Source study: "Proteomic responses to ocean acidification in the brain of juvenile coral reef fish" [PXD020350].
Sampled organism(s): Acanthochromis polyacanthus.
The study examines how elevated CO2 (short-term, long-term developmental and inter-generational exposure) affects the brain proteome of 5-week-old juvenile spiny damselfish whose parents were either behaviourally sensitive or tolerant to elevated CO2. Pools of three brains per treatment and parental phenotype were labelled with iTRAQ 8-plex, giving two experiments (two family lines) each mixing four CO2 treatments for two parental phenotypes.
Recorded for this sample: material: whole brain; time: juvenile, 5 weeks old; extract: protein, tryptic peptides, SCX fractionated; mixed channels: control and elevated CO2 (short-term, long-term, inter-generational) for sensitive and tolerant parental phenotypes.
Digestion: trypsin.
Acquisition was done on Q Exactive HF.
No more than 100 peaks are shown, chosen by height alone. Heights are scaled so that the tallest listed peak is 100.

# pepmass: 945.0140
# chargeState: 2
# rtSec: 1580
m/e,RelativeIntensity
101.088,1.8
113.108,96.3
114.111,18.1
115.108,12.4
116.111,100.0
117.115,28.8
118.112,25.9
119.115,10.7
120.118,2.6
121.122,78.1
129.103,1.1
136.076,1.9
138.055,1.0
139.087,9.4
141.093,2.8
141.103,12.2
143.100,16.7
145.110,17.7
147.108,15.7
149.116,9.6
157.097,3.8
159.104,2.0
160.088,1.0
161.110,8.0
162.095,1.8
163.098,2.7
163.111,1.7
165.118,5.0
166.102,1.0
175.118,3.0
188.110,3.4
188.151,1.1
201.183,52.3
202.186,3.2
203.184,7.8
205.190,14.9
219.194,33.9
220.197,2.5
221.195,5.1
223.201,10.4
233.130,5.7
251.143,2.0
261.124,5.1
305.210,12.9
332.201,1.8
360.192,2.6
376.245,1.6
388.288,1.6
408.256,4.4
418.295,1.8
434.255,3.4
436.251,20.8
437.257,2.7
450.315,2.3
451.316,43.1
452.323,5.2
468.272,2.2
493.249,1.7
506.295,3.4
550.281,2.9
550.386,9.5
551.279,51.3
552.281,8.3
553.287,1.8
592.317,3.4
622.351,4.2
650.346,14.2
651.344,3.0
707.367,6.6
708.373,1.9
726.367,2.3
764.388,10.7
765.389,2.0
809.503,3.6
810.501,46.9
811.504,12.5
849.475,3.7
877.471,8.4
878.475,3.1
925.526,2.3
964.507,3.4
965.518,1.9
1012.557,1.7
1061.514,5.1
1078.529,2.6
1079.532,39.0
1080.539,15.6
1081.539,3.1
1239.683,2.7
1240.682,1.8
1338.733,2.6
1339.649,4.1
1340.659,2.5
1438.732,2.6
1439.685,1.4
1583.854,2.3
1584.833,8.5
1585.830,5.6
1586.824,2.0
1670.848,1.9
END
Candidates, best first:
1. [iTRAQ8plex]-MDVGGLSDPYVK[iTRAQ8plex]: 99%
Modifications: an iTRAQ 8-plex tag on the N-terminus and an iTRAQ 8-plex tag on K12 | Error: -4.8 ppm | Explained intensity: 71% | Cleavages seen: 10 of 11 | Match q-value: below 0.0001 | Order not shown by the fragments: P9-Y10
Marked peaks:
* 116.11 = reporter ion
* 113.11 = reporter ion
* 121.12 = reporter ion
* 551.28 = b2
* 810.50 = y4
* 451.32 = y1
* 1079.53 = b8
* 117.12 = reporter ion
* 118.11 = reporter ion
* 436.25 = b1
* 114.11 = reporter ion
* 1080.54 = b8 M+1
* 650.35 = b3
* 305.21 = cleaved tag
* 811.50 = y4 M+1
* 115.11 = reporter ion
* 119.12 = reporter ion
* 764.39 = b5
* 550.39 = y2
* 877.47 = b6
* 552.28 = b2 M+1
* 707.37 = b4
* 233.13 = PY-28 internal
* 452.32 = y1 M+1
* 261.12 = PY internal
* 1061.51 = b8-18
* 408.26 = a1
* 622.35 = a3
* 1339.65 = b10
* 157.10 = VG internal
* 849.48 = a6
* 964.51 = b7
* 1081.54 = b8 M+2
* 878.48 = b6 M+1
* 651.34 = b3 M+1
* 1239.68 = y9
* 437.26 = b1 M+1
* 120.12 = reporter ion
* 360.19 = PYV internal
* 1340.66 = b10 M+1
* 925.53 = y5
* 765.39 = b5 M+1
* 708.37 = b4 M+1
* 965.52 = b7 M+1
* 136.08 = immonium Y
* 553.29 = b2 M+2
* 1240.68 = y9 M+1
* 1012.56 = y6
* 129.10 = VG-28 internal